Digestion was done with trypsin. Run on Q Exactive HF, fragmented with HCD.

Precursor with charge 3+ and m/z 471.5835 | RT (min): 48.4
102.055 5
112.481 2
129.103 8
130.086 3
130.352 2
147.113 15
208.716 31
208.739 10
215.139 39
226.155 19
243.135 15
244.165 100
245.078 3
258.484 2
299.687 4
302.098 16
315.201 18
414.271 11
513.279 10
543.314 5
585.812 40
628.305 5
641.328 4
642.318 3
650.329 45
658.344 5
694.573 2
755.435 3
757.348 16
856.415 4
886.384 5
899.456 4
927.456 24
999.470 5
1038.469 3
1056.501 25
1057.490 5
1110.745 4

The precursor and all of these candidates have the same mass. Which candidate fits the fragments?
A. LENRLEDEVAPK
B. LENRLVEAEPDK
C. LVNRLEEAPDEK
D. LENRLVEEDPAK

LENRLEDEVAPK, labeled A.

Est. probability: 99%
Peak identities: 102.055 immonium E | 129.103 y1-H2O | 130.086 y1-NH3 | 147.113 y1 | 215.139 a2 | 226.155 y2-H2O | 243.135 b2 | 244.165 y2 | 245.078 ED internal | 315.201 y3 | 414.271 y4 | 513.279 b4 | 543.314 y5 | 585.812 y10++ | 641.328 y11-H2O++ | 650.329 y11++ | 658.344 y6 | 999.470 b8